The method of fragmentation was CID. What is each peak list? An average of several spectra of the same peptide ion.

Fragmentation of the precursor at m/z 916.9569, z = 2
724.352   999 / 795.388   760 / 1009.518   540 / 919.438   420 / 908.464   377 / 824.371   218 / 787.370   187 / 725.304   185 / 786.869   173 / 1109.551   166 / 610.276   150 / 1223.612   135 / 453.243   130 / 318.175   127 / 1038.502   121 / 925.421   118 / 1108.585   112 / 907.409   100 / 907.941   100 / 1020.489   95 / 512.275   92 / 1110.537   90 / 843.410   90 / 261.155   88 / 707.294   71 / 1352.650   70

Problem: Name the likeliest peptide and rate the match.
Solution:
* FLGYEDVTLAPDDHIK | 0.99

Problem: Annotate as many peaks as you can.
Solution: 261.155 b2 | 318.175 b3 | 512.275 y4 | 610.276 b5 | 707.294 b6-H2O | 724.352 y6 | 725.304 b6 | 786.869 y14^2+ | 787.370 y14^2+ iso1 | 795.388 y7 | 824.371 b7 | 843.410 y15^2+ | 907.409 b8-H2O | 907.941 p-H2O^2+ | 908.464 y8 | 925.421 b8 | 1009.518 y9 | 1020.489 b9-H2O | 1038.502 b9 | 1108.585 y10 | 1223.612 y11 | 1352.650 y12

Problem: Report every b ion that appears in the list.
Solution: b2, b3, b5, b6, b7, b8 and b9.

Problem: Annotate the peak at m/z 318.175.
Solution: At m/z 318.175: b3, corresponding to the first 3 residues (FLG), charge 1+.

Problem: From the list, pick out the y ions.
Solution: y4, y6, y7, y8, y9, y10, y11, y12, y14 and y15.

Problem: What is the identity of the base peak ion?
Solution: m/z 724.352 is labelled y6, which refers to the last 6 residues (PDDHIK), charge 1+.